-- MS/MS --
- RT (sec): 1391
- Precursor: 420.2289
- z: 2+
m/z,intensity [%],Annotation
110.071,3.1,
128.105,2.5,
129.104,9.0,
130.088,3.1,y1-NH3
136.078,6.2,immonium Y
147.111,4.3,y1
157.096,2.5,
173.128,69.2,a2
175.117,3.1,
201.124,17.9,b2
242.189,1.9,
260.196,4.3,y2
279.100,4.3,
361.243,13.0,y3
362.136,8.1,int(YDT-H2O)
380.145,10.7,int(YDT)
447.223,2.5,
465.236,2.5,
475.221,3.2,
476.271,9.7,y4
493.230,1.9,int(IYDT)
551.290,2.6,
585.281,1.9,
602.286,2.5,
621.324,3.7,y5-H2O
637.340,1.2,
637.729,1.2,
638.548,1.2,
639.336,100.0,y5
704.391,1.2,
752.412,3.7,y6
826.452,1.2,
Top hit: SIYDTIK, very high
Mods: none; Formula: C38H62N8O13; Intensity explained: 84%; Protein match: Phenolic glucoside malonyltransferase 1-like (LOC101508460, A0A1S2Y529); Species: Cicer arietinum; Measured neutral mass: 838.443 Da; Order not fixed by the main ion series: none

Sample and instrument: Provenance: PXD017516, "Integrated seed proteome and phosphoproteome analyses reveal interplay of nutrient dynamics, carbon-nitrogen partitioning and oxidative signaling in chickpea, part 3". The analysed material came from Cicer arietinum. Digestion protease: trypsin. Mass spectrometer used: TripleTOF 6600.